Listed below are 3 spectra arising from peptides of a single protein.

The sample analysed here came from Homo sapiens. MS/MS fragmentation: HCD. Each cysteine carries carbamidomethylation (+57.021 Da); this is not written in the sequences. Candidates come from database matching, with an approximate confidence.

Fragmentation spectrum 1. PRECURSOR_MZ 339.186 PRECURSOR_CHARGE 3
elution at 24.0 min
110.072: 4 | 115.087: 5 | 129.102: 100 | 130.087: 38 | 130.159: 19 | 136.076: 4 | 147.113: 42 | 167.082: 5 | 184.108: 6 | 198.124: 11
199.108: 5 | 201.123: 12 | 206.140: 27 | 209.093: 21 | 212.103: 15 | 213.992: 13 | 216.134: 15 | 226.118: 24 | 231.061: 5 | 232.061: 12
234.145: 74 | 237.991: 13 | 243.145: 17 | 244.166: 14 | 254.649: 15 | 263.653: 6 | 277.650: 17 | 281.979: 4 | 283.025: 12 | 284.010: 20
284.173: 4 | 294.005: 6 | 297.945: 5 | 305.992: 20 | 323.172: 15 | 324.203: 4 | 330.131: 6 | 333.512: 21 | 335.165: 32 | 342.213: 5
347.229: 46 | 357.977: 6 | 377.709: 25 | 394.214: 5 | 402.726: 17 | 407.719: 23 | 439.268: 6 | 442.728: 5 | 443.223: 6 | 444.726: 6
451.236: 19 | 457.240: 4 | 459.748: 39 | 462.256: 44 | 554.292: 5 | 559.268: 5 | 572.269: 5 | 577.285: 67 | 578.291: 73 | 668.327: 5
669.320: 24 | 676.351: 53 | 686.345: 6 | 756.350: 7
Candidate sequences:
#1 PNKVDDLSK 99%
Fragment annotation:
y1-H2O 129.102
y2 234.145
y5 577.285
y6 676.351
y3 347.229
y4 462.256
y1 147.113
y8 2+ 459.748
y1-NH3 130.087
b6 2+ 335.165
b6 669.320
p-NH3 3+ 333.512
y8-NH3 2+ 451.236
y7 2+ 402.726
b5 2+ 277.650
internal NK 243.145
b2 212.103
y2-H2O 216.134
b3-NH3 323.172
internal LS 201.123
internal VDD 330.131
a2 184.108
b4 439.268
y5-H2O 559.268
b5 554.292
internal NKV 342.213
internal DD 231.061
y7-NH3 2+ 394.214
internal NKVD 457.240

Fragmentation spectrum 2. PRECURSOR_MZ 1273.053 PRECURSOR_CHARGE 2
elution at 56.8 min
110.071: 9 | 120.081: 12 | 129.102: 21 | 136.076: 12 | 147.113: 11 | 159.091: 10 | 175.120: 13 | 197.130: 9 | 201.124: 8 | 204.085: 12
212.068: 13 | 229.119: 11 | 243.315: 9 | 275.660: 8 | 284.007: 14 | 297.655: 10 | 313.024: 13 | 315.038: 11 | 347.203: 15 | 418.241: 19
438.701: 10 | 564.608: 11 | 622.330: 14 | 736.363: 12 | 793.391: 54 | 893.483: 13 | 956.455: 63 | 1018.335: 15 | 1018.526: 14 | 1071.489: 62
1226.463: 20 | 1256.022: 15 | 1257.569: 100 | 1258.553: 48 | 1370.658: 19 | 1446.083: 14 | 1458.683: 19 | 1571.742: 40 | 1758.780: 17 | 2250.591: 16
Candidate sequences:
#1 NNNGWDSWNSIWDYGNGFAATR 99%
Fragment annotation:
y11 1257.569
y9 956.455
y10 1071.489
y8 793.391
y14 1571.742
y4 418.241
y12 1370.658
y3 347.203
y6 622.330
b2-NH3 212.068
y1 175.120
immonium Y 136.076
y7 736.363
immonium F 120.081
immonium W 159.091
internal SI 201.124

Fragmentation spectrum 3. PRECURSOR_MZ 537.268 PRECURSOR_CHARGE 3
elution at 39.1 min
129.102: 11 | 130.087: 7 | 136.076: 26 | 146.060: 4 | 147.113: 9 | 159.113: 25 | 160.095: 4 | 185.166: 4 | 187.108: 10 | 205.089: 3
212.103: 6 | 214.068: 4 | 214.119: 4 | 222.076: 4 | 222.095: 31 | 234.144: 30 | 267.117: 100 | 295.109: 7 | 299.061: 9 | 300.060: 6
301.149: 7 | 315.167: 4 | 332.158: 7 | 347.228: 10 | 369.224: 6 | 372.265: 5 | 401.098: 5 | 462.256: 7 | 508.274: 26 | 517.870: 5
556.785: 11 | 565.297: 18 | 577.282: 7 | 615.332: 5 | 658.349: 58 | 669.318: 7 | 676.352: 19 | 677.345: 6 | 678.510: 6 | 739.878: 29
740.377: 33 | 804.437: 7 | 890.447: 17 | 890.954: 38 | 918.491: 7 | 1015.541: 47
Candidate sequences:
#1 MYSVNPNKVDDLSK 99%
Fragment annotation:
a2 267.117
y12 2+ 658.349
y9 1015.541
y13 2+ isotope 740.377
y2 234.144
y13 2+ 739.878
y9 2+ 508.274
immonium Y 136.076
internal SV-CO 159.113
y6 676.352
y10 2+ 565.297
y10-NH3 2+ 556.785
y1-H2O 129.102
y3 347.228
internal SV 187.108
y1 147.113
y1-NH3 130.087
internal SVN 301.149
y5 577.282
y8 918.491
b2 295.109
y4 462.256
internal PNKVDD 669.318
internal NP 212.103
internal VN 214.119

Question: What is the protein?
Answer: Gastrokine-1 (GKN1, Q9NS71).

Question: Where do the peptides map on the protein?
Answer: NNNGWDSWNSIWDYGNGFAATR (53-74), MYSVNPNKVDDLSK (120-133), PNKVDDLSK (125-133).

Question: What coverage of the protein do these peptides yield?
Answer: Sequence coverage is 19% (36 of 185 residues).